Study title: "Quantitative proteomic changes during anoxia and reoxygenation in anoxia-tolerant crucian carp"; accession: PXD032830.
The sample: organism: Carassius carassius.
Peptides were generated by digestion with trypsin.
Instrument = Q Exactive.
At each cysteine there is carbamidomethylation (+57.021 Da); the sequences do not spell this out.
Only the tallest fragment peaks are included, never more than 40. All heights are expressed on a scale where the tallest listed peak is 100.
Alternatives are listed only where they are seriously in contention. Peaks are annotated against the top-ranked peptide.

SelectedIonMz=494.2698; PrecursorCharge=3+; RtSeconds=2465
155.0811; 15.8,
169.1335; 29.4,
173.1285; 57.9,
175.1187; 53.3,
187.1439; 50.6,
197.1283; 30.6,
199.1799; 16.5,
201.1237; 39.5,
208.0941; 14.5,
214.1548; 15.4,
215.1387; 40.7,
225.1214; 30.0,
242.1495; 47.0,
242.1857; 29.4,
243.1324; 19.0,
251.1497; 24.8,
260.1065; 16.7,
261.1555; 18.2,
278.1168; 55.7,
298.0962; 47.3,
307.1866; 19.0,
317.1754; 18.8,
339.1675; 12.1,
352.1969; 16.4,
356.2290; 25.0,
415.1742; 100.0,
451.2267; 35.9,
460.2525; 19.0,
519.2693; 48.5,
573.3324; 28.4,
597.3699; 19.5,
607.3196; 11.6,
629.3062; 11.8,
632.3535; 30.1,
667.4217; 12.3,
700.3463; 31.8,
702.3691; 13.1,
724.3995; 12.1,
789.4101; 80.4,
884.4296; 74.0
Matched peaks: y(2) +CV = 278.1168; y(3) +H = 415.1742; y(3)++ = 208.0941; y(5) +TI = 629.3062; y(6) +A = 700.3463; y(8) +PS = 884.4296; b(2) +LQ = 242.1495; b(5) +LKN = 597.3699; y(2)-H2O = 260.1065; b(2)-NH3 = 225.1214; a(2) = 214.1548; internal TIH = 352.1969; internal LKN = 356.2290; internal PSATIH = 607.3196
Rank 1: LQLKNPSATIHCV (0.99)
Modifications: only the fixed ones | Chemical formula: C64H109N19O19S | Calculated mass: 1479.7868 Da | Intensity explained: 37% | Backbone bonds with an ion: 6 of 12 | Peptide ends: one end was not made by the enzyme